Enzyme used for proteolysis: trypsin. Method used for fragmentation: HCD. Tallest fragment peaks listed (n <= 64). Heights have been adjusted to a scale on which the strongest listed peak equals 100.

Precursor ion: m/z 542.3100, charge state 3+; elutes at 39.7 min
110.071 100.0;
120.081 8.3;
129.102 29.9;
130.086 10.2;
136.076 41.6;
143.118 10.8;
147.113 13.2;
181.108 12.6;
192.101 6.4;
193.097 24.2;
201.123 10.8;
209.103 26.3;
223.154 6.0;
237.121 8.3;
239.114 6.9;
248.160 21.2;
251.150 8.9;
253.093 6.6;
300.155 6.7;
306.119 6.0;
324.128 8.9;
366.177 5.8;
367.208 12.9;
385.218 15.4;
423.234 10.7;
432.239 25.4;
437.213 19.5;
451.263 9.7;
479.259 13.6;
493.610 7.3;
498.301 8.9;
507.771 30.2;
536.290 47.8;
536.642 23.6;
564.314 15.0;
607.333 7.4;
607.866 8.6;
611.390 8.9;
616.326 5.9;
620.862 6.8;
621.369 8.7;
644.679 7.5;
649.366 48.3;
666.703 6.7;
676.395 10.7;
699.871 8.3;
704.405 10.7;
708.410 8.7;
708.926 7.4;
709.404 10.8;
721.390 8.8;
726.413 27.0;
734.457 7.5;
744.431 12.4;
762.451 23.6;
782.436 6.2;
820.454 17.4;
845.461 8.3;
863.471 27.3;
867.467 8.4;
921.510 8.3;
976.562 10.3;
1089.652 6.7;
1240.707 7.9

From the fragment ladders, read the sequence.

The 3+ precursor ion, m/z 542.3100, has neutral mass 1623.908 Da.

From a start of water plus a proton (19.018), the y ions read from the C-terminal end:
y1 147.113: +128.095 = K
y2 248.160: +101.047 = T
y3 385.218: +137.058 = H
y4 498.301: +113.083 = L/I
y5 611.390: +113.089 = L/I
y6 726.413: +115.023 = D
y7 863.471: +137.058 = H
y8 976.562: +113.091 = L/I
y9 1089.652: +113.090 = L/I
Remainder from the last y ion to MH+: 535.26 = a gap that this step does not resolve

Series: b; read from: N-terminus; start: a proton (1.007):
b2 209.103: +208.096 = perhaps A + H (order unknown)
b3 324.128: +115.025 = a mass that would fit D
b4 437.213: +113.085 = L/I
b6 649.366: +212.153 = perhaps L/I + V (order unknown)
b7 762.451: +113.085 = L/I
b 1240.707: +478.256 = a gap that this step does not resolve
From: last b ion; to: whole peptide (MH+ - H2O); difference: 366.20 = a gap that this step does not resolve

Given the precursor mass, the b ion at 437.213 and the y ion at 1089.652 break bonds that are 99.06 apart: V

The steps fix (208.096 Da)(115.025 Da)LVLLHDLLHTK, where a mass stands for residues that they leave open. Any L could be I.

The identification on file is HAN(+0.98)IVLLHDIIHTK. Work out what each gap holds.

HA weighs 208.096, for the gap of 208.096.
N(+0.98) weighs 115.027, for the gap of 115.025.
Its calculated mass is 1623.910 Da, and the precursor gives 1623.908.

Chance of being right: 99%
Matched peaks:
147.113: y1 +K
248.160: y2 +T
385.218: y3 +H
498.301: y4 +I
611.390: y5 +I
726.413: y6 +D
863.471: y7 +H
432.239: y7++
976.562: y8 +L
1089.652: y9 +L
744.431: y13++
209.103: b2 +HA
324.128: b3 +N(+0.98)
437.213: b4 +I
649.366: b6 +VL
762.451: b7 +L
507.771: b9++ +HD
564.314: b10++ +I
1240.707: b11 +I
620.862: b11++
129.102: y1-H2O
130.086: y1-NH3
367.208: y3-H2O
708.410: y6-H2O
845.461: y7-H2O
423.234: y7-H2O++
306.119: b3-H2O
181.108: a2
621.369: a6
734.457: a7
223.154: internal LH-CO
239.114: internal HT
251.150: internal LH
253.093: internal HD
300.155: internal AN(+0.98)I
366.177: internal LHD
479.259: internal LLHD
110.071: immonium H